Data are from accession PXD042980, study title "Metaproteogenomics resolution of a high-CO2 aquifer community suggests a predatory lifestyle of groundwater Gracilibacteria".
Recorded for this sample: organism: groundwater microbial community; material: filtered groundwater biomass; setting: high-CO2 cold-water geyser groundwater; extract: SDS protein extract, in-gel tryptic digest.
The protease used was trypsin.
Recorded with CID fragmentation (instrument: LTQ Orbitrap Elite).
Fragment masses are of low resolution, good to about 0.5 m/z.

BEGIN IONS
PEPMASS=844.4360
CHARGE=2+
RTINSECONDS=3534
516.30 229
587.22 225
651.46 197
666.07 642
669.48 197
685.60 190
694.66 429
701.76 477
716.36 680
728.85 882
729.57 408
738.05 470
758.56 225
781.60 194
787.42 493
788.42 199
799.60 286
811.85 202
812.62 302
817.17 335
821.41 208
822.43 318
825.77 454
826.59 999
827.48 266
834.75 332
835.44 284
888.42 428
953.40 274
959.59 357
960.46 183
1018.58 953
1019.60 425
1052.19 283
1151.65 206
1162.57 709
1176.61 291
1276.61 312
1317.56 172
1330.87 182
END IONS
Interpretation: ALTAEELATAEANLGGR via the M+1 peak [0.99]
PTMs: none
Share of listed intensity explained: 35%
Cleavages seen: 7 of 16
Observed mass: 1686.857 Da (M+1 peak)
Peak assignments: {"716.36": "y7+", "666.07": "y13++", "787.42": "y8+", "701.76": "y14++", "888.42": "y9+", "959.59": "y10+", "834.75": "precursor-H2O++", "799.60": "b8+", "953.40": "b10-H2O+", "516.30": "y5+", "587.22": "y6+ or a6+", "788.42": "y8+ 13C", "781.60": "b8-H2O+", "960.46": "y10+ 13C", "1330.87": "y13+"}